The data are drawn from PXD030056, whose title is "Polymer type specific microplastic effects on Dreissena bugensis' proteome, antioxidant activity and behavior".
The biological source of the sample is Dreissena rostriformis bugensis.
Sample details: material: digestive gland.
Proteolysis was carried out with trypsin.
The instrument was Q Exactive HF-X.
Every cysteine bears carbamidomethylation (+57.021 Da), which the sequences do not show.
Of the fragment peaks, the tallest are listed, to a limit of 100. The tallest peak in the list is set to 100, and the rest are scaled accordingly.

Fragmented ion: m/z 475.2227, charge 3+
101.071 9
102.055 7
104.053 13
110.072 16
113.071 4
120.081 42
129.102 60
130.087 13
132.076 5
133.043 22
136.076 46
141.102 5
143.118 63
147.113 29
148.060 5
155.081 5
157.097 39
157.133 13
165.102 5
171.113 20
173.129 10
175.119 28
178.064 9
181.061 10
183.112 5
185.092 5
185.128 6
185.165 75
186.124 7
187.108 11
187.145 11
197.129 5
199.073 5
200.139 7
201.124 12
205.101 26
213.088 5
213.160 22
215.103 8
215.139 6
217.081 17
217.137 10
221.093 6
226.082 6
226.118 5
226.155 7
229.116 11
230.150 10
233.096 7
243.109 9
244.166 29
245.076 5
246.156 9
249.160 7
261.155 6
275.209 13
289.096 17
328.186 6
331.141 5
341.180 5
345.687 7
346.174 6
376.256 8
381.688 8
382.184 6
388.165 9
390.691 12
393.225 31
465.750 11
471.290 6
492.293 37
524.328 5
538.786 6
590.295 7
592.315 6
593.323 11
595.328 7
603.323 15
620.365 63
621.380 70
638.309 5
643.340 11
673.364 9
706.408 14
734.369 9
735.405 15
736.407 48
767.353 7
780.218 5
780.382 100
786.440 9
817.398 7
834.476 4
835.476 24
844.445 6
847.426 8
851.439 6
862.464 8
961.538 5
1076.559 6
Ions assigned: 147.113: y1 +K | 244.166: y2 +P | 471.290: y4 +LN | 643.340: y6 +GD | 847.426: y8 +GF | 590.295: y11 2+ +M(+15.99)GK | 245.076: b2 +DE | 129.102: y1-H2O | 130.087: y1-NH3 | 226.155: y2-H2O | 341.180: y3-NH3 | 217.081: a2 | 102.055: immonium E | 104.053: immonium M | 120.081: immonium F
Interpretation: DEM(+15.99)GKGFGDLNPK, fairly high
Theoretical neutral mass: 1422.6449 Da
Precursor error: +0.9 ppm
Matched intensity: 17%
Neutral mass: 1422.646 Da
Order taken from the database: D1-E2, M3-K5, G6-F7, G8-D9, L10-N11
Probably co-isolated: AVCQVFAR, 2+, precursor 475.75. Ions: 171.113: b2 | 175.119: y1 | 246.156: y2 | 331.141: b3 | 393.225: y3 | 492.293: y4 | 780.382: y6